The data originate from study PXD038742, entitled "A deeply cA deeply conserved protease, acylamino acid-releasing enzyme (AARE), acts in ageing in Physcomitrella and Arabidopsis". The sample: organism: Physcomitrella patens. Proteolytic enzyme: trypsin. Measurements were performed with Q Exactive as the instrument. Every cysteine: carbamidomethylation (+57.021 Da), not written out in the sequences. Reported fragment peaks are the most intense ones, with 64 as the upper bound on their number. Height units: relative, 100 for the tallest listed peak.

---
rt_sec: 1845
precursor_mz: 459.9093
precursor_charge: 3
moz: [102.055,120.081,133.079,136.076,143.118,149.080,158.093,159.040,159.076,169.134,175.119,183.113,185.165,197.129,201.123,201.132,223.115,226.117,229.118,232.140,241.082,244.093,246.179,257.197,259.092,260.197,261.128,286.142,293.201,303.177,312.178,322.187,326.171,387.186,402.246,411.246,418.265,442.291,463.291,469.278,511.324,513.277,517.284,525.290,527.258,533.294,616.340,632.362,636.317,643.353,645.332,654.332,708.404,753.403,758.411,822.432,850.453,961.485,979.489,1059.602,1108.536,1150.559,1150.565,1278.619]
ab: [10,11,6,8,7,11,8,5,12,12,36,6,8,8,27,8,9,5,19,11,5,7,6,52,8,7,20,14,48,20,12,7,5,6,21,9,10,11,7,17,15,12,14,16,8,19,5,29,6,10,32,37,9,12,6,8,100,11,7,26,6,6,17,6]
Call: IGVEEPVENVHR (confidence 0.99)
Formula: C59H96N18O20
Calculated monoisotopic mass: 1376.7048 Da
Backbone bonds with an ion: 9 of 11
Source protein: Small ribosomal subunit protein uS10 domain-containing protein (LOC112291002, A0A2K1JGQ5)
Measured neutral mass: 1376.706 Da
Order taken from the database: I1-V3
Interpreted peaks: 102.06 (Imm-E); 143.12 (a2); 158.09 (y1-NH3); 175.12 (y1); 286.14 (internal GVE); 312.18 (y2); 326.17 (internal EPV); 411.25 (y3); 525.29 (y4); 636.32 (y5-H2O); 654.33 (y5); 753.40 (y6); 850.45 (y7); 961.49 (y8-H2O); 979.49 (y8); 1108.54 (y9)